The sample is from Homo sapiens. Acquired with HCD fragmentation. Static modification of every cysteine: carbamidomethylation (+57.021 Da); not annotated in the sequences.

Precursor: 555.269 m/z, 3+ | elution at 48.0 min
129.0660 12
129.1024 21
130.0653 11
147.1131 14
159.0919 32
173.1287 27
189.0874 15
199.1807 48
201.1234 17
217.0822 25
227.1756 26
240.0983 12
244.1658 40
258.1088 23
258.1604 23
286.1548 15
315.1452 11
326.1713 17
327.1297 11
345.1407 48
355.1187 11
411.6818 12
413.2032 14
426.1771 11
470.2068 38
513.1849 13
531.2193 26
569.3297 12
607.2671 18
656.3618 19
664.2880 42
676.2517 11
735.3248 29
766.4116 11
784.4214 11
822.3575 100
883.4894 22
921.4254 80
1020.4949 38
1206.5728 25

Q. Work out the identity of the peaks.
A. y7 822.3575, y8 921.4254, internal SEQ 345.1407, y5 664.2880, y3 470.2068, y9 1020.4949, imm(W) 159.0919, y6 735.3248, a2 173.1287, internal SEQW 531.2193, y10 1206.5728, internal SE 217.0822, internal WV-CO 258.1604, internal EQ 258.1088, y1-H2O 129.1024, y4 607.2671, b2 201.1234, internal SE-CO 189.0874, internal WV 286.1548, y1 147.1131, y7(2+) 411.6818, internal AG 129.0660, internal EQ-H2O 240.0983, internal GHC 355.1187, internal SEQ-H2O 327.1297, internal QW 315.1452

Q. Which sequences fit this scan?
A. ISEQWVVSAGHCYK
Reliability: confident

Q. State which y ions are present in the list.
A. y1, y3, y4, y5, y6, y7, y8, y9 and y10.